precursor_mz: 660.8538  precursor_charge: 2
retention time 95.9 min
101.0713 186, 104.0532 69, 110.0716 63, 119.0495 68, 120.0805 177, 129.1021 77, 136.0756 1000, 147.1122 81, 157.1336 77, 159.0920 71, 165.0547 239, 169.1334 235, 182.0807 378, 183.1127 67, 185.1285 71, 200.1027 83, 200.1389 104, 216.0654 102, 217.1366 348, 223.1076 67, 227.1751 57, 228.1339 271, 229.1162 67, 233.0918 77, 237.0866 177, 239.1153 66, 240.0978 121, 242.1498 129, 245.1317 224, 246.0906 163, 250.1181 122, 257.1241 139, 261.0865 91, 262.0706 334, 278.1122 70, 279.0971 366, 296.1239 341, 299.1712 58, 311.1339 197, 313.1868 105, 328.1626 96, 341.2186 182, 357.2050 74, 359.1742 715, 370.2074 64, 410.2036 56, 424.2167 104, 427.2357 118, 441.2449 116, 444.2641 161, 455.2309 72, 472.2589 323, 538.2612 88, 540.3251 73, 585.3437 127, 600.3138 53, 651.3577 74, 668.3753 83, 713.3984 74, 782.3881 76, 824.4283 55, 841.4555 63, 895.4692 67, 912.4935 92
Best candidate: IMNLLQQALNY
Posterior probability: 0.99
Runners-up: none in contention
Chemical formula: C59H97N15O17S
Mass error: +1.7 ppm
Cleavages seen: 9 of 10
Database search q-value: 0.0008
Source protein: NHP2-like protein 1 homolog (hoip, Q9U3Z7)
Position in protein: 21-31
Organism: Drosophila melanogaster
Cleavage: one end was not made by the enzyme
Order not shown by the fragments: I1-M2
Fragment annotation: [(101.0713, "immonium Q"), (104.0532, "immonium M"), (136.0756, "immonium Y"), (157.1336, "internal AL-CO"), (182.0807, "y1"), (185.1285, "internal AL"), (200.1027, "internal QA"), (200.1389, "internal NL-CO"), (217.1366, "a2"), (227.1751, "internal LL"), (228.1339, "internal NL"), (242.1498, "internal LQ"), (245.1317, "b2"), (246.0906, "internal MN"), (257.1241, "internal QQ"), (278.1122, "y2-H2O"), (279.0971, "y2-NH3"), (296.1239, "y2"), (299.1712, "internal ALN"), (313.1868, "internal QAL"), (328.1626, "internal QQA"), (341.2186, "internal NLL"), (359.1742, "b3"), (370.2074, "internal LQQ"), (441.2449, "internal LQQA"), (444.2641, "a4"), (455.2309, "b4-NH3"), (472.2589, "b4"), (585.3437, "b5"), (713.3984, "b6"), (824.4283, "b7-NH3"), (841.4555, "b7"), (895.4692, "b8-NH3"), (912.4935, "b8")]

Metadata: Biological source: Drosophila melanogaster. Proteolytic enzyme: trypsin. MS2 spectra: HCD, acquired on Q Exactive.